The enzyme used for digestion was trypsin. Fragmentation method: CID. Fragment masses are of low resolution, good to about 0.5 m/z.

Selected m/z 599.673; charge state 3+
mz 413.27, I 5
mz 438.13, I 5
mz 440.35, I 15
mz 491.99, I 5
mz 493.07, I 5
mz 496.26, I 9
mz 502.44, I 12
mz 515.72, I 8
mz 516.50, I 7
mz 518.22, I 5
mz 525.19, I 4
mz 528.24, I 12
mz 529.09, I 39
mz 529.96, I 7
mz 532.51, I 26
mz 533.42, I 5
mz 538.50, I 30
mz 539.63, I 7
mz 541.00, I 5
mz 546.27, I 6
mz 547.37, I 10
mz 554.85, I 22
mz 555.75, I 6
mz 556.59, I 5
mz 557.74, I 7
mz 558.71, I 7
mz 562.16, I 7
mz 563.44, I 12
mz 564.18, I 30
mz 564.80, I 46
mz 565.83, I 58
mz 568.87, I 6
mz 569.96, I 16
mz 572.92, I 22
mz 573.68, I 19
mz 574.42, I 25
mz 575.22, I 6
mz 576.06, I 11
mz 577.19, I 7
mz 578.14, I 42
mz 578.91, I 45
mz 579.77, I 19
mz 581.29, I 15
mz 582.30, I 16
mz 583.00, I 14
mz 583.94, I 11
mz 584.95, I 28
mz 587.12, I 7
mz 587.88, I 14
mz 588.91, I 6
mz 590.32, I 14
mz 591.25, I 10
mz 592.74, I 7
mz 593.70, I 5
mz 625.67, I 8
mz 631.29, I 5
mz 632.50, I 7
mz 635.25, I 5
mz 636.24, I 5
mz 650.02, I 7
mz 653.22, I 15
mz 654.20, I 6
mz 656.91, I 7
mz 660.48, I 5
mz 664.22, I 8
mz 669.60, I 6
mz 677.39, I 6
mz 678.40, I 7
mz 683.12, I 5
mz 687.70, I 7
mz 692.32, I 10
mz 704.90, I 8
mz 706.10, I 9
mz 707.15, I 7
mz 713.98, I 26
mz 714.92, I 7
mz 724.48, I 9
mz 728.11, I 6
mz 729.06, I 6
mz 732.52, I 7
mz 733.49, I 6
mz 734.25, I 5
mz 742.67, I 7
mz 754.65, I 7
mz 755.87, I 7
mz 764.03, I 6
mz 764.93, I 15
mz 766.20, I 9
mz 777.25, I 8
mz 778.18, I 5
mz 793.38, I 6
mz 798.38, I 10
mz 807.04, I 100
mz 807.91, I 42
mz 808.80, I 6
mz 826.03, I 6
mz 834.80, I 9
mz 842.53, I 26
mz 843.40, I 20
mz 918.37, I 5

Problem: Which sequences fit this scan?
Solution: IAWYLRDLISKYQK
Certainty: 99%
Next best: none close

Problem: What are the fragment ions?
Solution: 440.35 y7²⁺, 538.50 y12³⁺, 572.92 b9²⁺, 576.06 y9²⁺, 653.22 y5, 654.20 y5+i, 713.98 y11²⁺, 807.04 y12²⁺, 842.53 y13²⁺